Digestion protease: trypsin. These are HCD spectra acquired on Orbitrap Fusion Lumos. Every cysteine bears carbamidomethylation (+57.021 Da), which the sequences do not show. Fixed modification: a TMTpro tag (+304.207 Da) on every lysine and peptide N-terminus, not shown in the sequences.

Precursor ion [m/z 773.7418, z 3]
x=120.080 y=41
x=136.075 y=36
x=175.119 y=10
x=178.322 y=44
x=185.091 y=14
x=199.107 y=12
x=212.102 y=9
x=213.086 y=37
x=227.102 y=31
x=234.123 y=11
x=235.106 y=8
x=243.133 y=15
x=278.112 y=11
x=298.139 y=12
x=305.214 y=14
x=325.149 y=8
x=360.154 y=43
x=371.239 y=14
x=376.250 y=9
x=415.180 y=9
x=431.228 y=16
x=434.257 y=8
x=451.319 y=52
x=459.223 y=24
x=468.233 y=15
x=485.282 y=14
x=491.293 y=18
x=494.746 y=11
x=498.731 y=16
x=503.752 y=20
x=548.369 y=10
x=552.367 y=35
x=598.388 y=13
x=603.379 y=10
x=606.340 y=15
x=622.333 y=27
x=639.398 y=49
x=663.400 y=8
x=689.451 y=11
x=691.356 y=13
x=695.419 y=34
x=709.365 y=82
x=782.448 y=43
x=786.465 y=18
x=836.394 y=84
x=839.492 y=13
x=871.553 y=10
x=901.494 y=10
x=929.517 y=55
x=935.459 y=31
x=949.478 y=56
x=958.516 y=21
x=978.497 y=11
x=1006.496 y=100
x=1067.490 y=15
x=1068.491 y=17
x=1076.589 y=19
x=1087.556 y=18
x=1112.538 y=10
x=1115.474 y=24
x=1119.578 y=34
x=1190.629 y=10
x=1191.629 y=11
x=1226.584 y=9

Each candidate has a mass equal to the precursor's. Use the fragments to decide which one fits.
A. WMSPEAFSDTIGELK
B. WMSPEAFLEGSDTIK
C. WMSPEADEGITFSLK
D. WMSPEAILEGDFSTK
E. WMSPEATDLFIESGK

WMSPEAILEGDFSTK, candidate D. Series b and y, matched ions: 6 for A, 7 for B, 6 for C, 13 for D and 6 for E.

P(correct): 99%
Matched peaks: b6 at 1006.496 | b3 at 709.365 | y1 at 451.319 | y3 at 639.398 | F immonium at 120.080 | y2 at 552.367 | b7 at 1119.578 | b5 at 935.459 | b2 at 622.333 | y6 at 958.516 | y4 at 786.465 | b1 at 491.293 | y7 at 1087.556 | tag ion at 305.214 | b3-H2O at 691.356 | int PEA at 298.139 | a6 at 978.497 | y5 at 901.494 | int LEGD at 415.180